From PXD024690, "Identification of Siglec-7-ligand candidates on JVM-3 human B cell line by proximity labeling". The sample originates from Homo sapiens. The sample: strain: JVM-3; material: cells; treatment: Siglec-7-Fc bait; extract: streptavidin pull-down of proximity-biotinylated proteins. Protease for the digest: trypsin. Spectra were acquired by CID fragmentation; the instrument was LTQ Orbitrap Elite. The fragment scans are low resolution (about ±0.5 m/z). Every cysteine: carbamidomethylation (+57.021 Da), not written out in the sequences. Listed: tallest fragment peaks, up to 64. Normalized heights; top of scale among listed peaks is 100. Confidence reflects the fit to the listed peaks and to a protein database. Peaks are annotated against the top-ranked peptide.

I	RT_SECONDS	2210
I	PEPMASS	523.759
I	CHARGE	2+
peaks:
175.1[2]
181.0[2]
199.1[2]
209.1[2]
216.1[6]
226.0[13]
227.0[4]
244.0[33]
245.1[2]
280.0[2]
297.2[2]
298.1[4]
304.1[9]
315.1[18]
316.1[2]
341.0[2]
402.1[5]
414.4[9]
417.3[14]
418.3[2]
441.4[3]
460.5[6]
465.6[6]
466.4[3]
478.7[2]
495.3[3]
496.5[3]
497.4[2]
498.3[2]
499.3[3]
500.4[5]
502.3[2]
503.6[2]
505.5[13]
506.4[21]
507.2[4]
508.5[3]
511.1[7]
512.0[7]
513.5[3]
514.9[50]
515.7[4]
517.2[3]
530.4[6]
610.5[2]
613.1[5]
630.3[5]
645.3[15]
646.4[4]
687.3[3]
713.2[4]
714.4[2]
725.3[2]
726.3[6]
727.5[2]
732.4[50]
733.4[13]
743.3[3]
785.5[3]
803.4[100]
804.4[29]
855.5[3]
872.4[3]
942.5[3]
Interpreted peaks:
m/z 175.1: y1+
m/z 304.1: y2+
m/z 417.3: y3+
m/z 530.4: y4+
m/z 645.3: y5+
m/z 732.4: y6+
m/z 803.4: y7+
m/z 244.0: b2+
m/z 315.1: b3+
m/z 402.1: b4+
m/z 517.2: b5+
m/z 630.3: b6+
m/z 743.3: b7+
m/z 872.4: b8+
m/z 785.5: y7-H2O+
m/z 226.0: b2-H2O+
m/z 298.1: b3-NH3+
m/z 725.3: b7-H2O+
m/z 726.3: b7-NH3+
m/z 216.1: a2+
m/z 514.9: precursor-H2O++
m/z 418.3: y3+ isotope
m/z 646.4: y5+ isotope
m/z 733.4: y6+ isotope
m/z 804.4: y7+ isotope
Suggested sequence: NEASDLLER, near certain
Modified residues: none
Matched intensity: 72%
Backbone bonds with an ion: 7 of 8
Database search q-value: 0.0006
Protein match: Low affinity immunoglobulin epsilon Fc receptor (FCER2, P06734)
Taxon: Homo sapiens